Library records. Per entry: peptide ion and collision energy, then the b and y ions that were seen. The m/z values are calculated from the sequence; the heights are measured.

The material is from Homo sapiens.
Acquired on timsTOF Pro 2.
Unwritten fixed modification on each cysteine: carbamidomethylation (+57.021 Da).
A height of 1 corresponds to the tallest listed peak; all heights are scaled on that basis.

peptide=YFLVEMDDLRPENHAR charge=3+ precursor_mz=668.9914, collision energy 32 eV
311.139|0.533 (b2), 424.223|0.683 (b3), 496.773|1.000 (y8²⁺), 497.258|0.344 (y4), 611.800|0.633 (y10²⁺), 626.300|0.494 (y5), 652.334|0.417 (b5), 677.320|0.567 (y11²⁺), 723.353|0.267 (y6), 741.841|0.844 (y12²⁺),
791.376|0.750 (y13²⁺), 847.918|0.605 (y14²⁺), 921.452|0.522 (y15²⁺)

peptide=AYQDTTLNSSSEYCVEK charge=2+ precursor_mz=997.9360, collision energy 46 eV
363.166|0.784 (b3), 478.193|0.873 (b4), 535.254|0.575 (y4), 579.241|0.448 (b5), 698.318|0.784 (y5), 827.360|0.537 (y6), 907.416|0.798 (b8), 1001.424|0.202 (y8), 1088.456|1.000 (y9), 1202.499|0.313 (y10)

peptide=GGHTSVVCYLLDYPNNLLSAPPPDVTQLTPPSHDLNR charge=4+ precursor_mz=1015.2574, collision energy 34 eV
468.238|0.641 (y8²⁺), 539.257|0.676 (b6), 733.343|0.077 (b13²⁺), 895.912|0.605 (b16²⁺), 935.469|0.401 (y8), 942.484|0.951 (y17²⁺), 952.454|1.000 (b17²⁺), 1008.996|0.620 (b18²⁺), 1021.519|0.979 (y19²⁺), 1074.504|0.437 (b10),
1078.061|0.599 (y20²⁺), 1088.031|0.549 (b20²⁺), 1297.172|0.662 (y24²⁺)

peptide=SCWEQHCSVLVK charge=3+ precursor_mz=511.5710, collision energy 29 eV
246.181|0.417 (y2), 248.070|0.815 (b2), 359.265|0.482 (y3), 458.334|0.381 (y4), 550.282|0.548 (y9²⁺), 643.322|1.000 (y10²⁺), 705.396|0.327 (y6), 828.309|0.470 (b6), 842.455|0.447 (y7), 970.514|0.351 (y8)

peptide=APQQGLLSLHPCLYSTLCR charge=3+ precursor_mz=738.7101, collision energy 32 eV
425.214|0.612 (b4), 482.236|0.160 (b5), 523.293|0.846 (b10²⁺), 585.276|0.888 (y9²⁺), 595.320|0.351 (b6), 636.313|0.500 (y5), 708.377|0.112 (b13²⁺), 708.404|0.617 (b7), 710.347|0.708 (y11²⁺), 753.863|0.835 (y12²⁺),
795.436|0.356 (b8), 799.377|0.644 (y6), 810.405|0.559 (y13²⁺), 895.458|0.894 (y15²⁺), 908.520|0.213 (b9), 912.461|1.000 (y7), 959.487|0.542 (y16²⁺), 1023.517|0.447 (y17²⁺), 1045.579|0.053 (b10), 1072.043|0.606 (y18²⁺),
1072.491|0.479 (y8), 1169.544|0.388 (y9), 1306.603|0.458 (y10)

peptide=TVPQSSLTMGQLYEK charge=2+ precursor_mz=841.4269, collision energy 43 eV
439.219|1.000 (y3), 513.267|0.850 (b5), 552.303|0.193 (y4), 600.299|0.457 (b6), 737.383|0.571 (y6), 814.430|0.500 (b8), 868.423|0.793 (y7), 969.471|0.557 (y8), 1082.555|0.357 (y9), 1169.587|0.079 (y10),
1256.619|0.271 (y11), 1384.678|0.836 (y12), 1481.730|0.436 (y13)

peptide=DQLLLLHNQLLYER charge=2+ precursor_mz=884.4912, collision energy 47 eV
244.093|1.000 (b2), 357.177|0.654 (b3), 470.261|0.186 (b4), 580.309|0.385 (y4), 583.345|0.923 (b5), 696.429|0.282 (b6), 935.495|0.724 (y7), 1072.553|0.282 (y8), 1075.589|0.404 (b9), 1411.806|0.147 (y11)

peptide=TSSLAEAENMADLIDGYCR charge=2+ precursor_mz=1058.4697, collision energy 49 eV
460.240|0.593 (b5), 555.234|0.708 (y4), 589.283|1.000 (b6), 660.320|0.553 (b7), 670.261|0.480 (y5), 783.345|0.659 (y6), 896.429|0.659 (y7), 1011.456|0.683 (y8), 1213.534|0.569 (y10), 1327.577|0.366 (y11),
1456.620|0.610 (y12), 1527.657|0.691 (y13), 1656.699|0.447 (y14)

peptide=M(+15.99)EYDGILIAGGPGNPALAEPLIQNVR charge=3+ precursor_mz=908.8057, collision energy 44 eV
516.289|1.000 (y4), 612.197|0.891 (b5), 629.373|0.551 (y5), 660.885|0.790 (y12²⁺), 725.281|0.768 (b6), 838.365|0.609 (b7), 839.510|0.920 (y7), 887.484|0.333 (y18²⁺), 951.449|0.442 (b8), 968.552|0.580 (y8),
1022.486|0.833 (b9), 1039.589|0.478 (y9), 1079.508|0.246 (b10), 1136.529|0.268 (b11), 1152.674|0.391 (y10), 1223.711|0.580 (y11), 1320.763|0.572 (y12)

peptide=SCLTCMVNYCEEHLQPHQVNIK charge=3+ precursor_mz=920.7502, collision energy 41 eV
248.070|0.592 (b2), 361.154|0.327 (b3), 369.716|0.403 (y6²⁺), 374.240|0.389 (y3), 462.202|0.678 (b4), 473.308|0.280 (y4), 601.367|0.673 (y5), 622.232|0.573 (b5), 738.426|0.507 (y6), 753.273|0.318 (b6),
816.402|0.796 (y13²⁺), 835.478|0.825 (y7), 852.341|0.228 (b7), 954.955|1.000 (y15²⁺), 963.537|0.284 (y8), 1004.489|0.507 (y16²⁺), 1070.009|0.417 (y17²⁺), 1076.621|0.166 (y9), 1150.024|0.100 (y18²⁺), 1200.548|0.450 (y19²⁺),
1257.090|0.550 (y20²⁺), 1307.569|0.630 (b21²⁺), 1547.563|0.493 (b12), 1631.796|0.531 (y13)

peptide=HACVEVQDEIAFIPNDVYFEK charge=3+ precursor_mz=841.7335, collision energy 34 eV
423.224|0.558 (y3), 470.203|0.877 (b8²⁺), 506.243|0.877 (y8²⁺), 534.724|0.837 (b9²⁺), 562.785|0.456 (y9²⁺), 586.287|0.347 (y4), 591.266|0.755 (b10²⁺), 597.245|0.830 (b5), 626.785|0.775 (b11²⁺), 685.356|0.558 (y5),
700.319|0.564 (b12²⁺), 800.383|0.408 (y6), 824.372|1.000 (b7), 939.399|0.442 (b8), 1011.478|0.340 (y8), 1028.499|0.680 (y17²⁺), 1068.442|0.775 (b9), 1124.523|0.333 (b19²⁺), 1124.562|0.374 (y9), 1181.526|0.082 (b10),
1252.563|0.483 (b11), 1271.631|0.340 (y10), 1342.668|0.844 (y11), 1399.631|0.442 (b12)

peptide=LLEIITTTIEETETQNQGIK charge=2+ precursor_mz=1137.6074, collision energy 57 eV
317.218|0.622 (y3), 356.218|0.648 (b3), 445.277|0.508 (y4), 469.302|1.000 (b4), 559.320|0.557 (y5), 582.386|0.632 (b5), 683.434|0.551 (b6), 687.378|0.530 (y6), 784.482|0.584 (b7), 788.426|0.454 (y7),
885.529|0.416 (b8), 917.469|0.622 (y8), 1018.516|0.892 (y9), 1147.559|0.292 (y10), 1256.698|0.330 (b11), 1276.602|0.303 (y11), 1389.686|0.605 (y12), 1490.733|0.892 (y13), 1692.829|0.119 (y15)

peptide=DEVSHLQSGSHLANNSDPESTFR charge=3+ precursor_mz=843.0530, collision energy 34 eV
510.267|0.270 (y4), 568.236|0.446 (b5), 589.265|0.803 (b11²⁺), 645.807|1.000 (b12²⁺), 675.818|0.446 (y12²⁺), 681.320|0.772 (b6), 681.326|0.466 (b13²⁺), 736.362|0.394 (y6), 795.369|0.285 (b15²⁺), 809.379|0.668 (b7),
838.885|0.409 (b16²⁺), 851.389|0.637 (y7), 896.398|0.611 (b17²⁺), 896.411|0.316 (b8), 938.421|0.673 (y8), 980.461|0.720 (y18²⁺), 1040.464|0.311 (b10), 1052.962|0.357 (b20²⁺), 1092.507|0.502 (y20²⁺)